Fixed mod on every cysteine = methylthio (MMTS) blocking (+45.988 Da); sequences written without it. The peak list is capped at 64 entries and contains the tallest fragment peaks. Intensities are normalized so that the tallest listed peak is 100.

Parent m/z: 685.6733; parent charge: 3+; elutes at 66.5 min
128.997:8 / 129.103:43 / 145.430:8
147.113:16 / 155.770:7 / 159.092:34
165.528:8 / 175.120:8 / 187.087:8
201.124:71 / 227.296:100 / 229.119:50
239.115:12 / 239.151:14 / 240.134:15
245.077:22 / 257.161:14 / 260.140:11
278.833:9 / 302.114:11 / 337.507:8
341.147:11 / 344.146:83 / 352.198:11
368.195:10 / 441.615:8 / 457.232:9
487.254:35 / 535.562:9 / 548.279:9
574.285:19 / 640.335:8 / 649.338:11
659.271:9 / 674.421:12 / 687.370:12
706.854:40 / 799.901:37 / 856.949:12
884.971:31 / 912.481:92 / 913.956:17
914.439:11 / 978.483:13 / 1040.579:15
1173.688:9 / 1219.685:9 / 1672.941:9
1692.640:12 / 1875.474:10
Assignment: VEDLWDEQKPQLSPNEK
Confidence: near certain, 99%
Alternatives: nothing close
Monoisotopic mass: 2053.9956 Da
Intensity explained: 64%
Cleavages seen: 12 of 16
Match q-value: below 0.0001
Observed mass: 2053.998 Da
Residues the ladder does not order: E7-Q8, P10-Q11, P14-E16
Identified fragments:
ion	m/z
y(1)-18	129.10
y(1)	147.11
imm W	159.09
y(3)-17(2+)	187.09
a(2)	201.12
b(2)	229.12
internal ED	245.08
internal QK	257.16
internal WD	302.11
internal PNE	341.15
b(3)	344.15
b(4)	457.23
y(4)	487.25
y(5)	574.29
y(11)-18(2+)	640.34
y(11)(2+)	649.34
y(6)	687.37
y(12)(2+)	706.85
y(13)(2+)	799.90
y(8)	912.48
y(15)(2+)	913.96
y(16)(2+)	978.48
y(9)	1040.58

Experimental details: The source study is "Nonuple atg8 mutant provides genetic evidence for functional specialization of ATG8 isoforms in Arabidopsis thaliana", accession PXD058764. Taxon: Arabidopsis thaliana. The study tests whether the nine ATG8 isoforms of Arabidopsis thaliana have specialised functions, using a nonuple atg8 mutant complemented with single isoforms. Proximity labelling proteomics (TurboID fused to ATG8A or ATG8H, with TurboID alone as control) in seedlings under nitrogen starvation or control medium identifies isoform-specific interactors. Sample details: strain: Col-0; material: seedlings, 7-day-old; extract: streptavidin pull-down of biotinylated proteins, on-bead trypsin digest. The protease here was trypsin. Peptides were fragmented with HCD and the spectra were recorded on Orbitrap Exploris 480.